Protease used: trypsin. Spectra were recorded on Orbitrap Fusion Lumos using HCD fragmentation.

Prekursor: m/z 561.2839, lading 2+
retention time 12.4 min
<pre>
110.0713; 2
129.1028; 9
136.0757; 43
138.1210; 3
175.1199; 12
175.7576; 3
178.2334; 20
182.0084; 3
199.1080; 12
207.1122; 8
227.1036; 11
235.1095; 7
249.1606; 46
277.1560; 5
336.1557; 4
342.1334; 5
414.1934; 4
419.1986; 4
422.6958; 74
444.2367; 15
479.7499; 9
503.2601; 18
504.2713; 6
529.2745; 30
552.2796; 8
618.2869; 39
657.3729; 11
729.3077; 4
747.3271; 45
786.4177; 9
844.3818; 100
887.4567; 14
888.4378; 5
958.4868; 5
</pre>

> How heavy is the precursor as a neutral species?
Mass (neutral) 1120.553 Da, computed as (m/z − 1.00728) × 2.

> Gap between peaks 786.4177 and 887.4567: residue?
Between the peaks lies a gap of 101.0390, matching threonine (T), for which the residue mass is 101.0477.

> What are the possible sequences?
1) YATEKPEGAR (high, 99%)

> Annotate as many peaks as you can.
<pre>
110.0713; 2 [none]
129.1028; 9 [none]
136.0757; 43 [immonium Y]
138.1210; 3 [none]
175.1199; 12 [y1]
175.7576; 3 [none]
178.2334; 20 [none]
182.0084; 3 [none]
199.1080; 12 [none]
207.1122; 8 [a2]
227.1036; 11 [none]
235.1095; 7 [b2]
249.1606; 46 [none]
277.1560; 5 [none]
336.1557; 4 [b3]
342.1334; 5 [none]
414.1934; 4 [none]
419.1986; 4 [none]
422.6958; 74 [none]
444.2367; 15 [y8²⁺]
479.7499; 9 [y9²⁺]
503.2601; 18 [none]
504.2713; 6 [none]
529.2745; 30 [y5]
552.2796; 8 [precursor-H2O²⁺]
618.2869; 39 [none]
657.3729; 11 [y6]
729.3077; 4 [none]
747.3271; 45 [none]
786.4177; 9 [y7]
844.3818; 100 [none]
887.4567; 14 [y8]
888.4378; 5 [none]
958.4868; 5 [y9]
</pre>

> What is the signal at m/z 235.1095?
The peak at m/z 235.1095 is the ion b2, which here means the first 2 residues (YA), charge 1+.

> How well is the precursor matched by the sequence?
m/z (calc) = 561.2829; error = +1.7 ppm.

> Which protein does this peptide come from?
Ribulose bisphosphate carboxylase small subunit (rbcS, Q760T4, Pyropia yezoensis), residues 128 to 137 (shared; other genes: 1).